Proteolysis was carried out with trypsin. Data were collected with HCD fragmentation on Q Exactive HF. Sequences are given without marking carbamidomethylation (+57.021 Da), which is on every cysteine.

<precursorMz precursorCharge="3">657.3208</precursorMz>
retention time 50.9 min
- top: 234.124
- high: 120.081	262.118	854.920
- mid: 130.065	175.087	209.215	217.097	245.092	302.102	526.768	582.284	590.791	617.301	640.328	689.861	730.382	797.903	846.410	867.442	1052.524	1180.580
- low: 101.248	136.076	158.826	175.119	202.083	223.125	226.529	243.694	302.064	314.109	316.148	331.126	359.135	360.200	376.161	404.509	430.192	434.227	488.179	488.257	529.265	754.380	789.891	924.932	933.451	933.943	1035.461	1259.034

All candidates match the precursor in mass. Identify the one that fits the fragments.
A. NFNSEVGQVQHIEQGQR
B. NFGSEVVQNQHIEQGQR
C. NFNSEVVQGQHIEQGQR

It is C, NFNSEVVQGQHIEQGQR. How many b and y ions match? 14 for A, 9 for B and 18 for C.

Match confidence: high
Annotation: y(1) 175.119; y(3) 360.200; y(4) 488.257; y(5) 617.301; y(6) 730.382; y(7) 867.442; y(7)^2 434.227; y(9) 1052.524; y(9)^2 526.768; y(10) 1180.580; y(10)^2 590.791; y(11)^2 640.328; y(12)^2 689.861; y(13)^2 754.380; y(14)^2 797.903; y(15)^2 854.920; b(2) 262.118; b(3) 376.161; y(10)-NH3^2 582.284; y(15)-NH3^2 846.410; b(2)-NH3 245.092; b(3)-NH3 359.135; a(2) 234.124; int NS 202.083; int SEV 316.148; int NSE 331.126; int NSEV 430.192; Imm-F 120.081